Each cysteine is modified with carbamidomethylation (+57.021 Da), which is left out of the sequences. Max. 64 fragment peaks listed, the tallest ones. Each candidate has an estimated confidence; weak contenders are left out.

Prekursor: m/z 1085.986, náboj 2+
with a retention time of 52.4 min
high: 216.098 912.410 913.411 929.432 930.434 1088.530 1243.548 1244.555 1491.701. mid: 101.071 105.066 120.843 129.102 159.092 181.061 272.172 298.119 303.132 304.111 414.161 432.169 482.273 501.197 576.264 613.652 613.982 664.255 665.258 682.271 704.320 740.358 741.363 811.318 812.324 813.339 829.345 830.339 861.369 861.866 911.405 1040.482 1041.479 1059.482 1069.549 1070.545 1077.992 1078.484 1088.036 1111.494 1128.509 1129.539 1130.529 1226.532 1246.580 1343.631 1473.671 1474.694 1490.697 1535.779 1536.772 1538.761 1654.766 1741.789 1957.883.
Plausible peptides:
1. SQSESYFVDAQPQQKEEGN	very high, 99%
Mods: none; Calculated mass: 2169.9451 Da; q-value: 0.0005; Peptide ends: one end was not made by the enzyme; Order taken from the database: S1-Q2, S5-Y6, A10-Q11, P12-Q13, K15-N19
Annotated peaks:
imm(Q)	101.071
b2	216.098
b3	303.132
b4-H2O	414.161
b4	432.169
int PQQK	482.273
b5-H2O	501.197
y5	576.264
b6-H2O	664.255
b6	682.271
y6	704.320
int PQQKEE	740.358
b7-H2O	811.318
b7-NH3	812.324
b7	829.345
y8-H2O	911.405
y8-NH3	912.410
y8	929.432
y9-NH3	1040.482
y9-NH3 M+1	1041.479
y10-NH3	1111.494
y10	1128.509
y11-NH3	1226.532
y11	1243.548
y11 M+1	1244.555

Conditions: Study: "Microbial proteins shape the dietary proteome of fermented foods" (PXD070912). Sample details: material: tempeh; extract: SDS lysate, S-Trap tryptic peptides. Protease for the digest: trypsin. MS/MS on Orbitrap Exploris 480, fragmentation by HCD.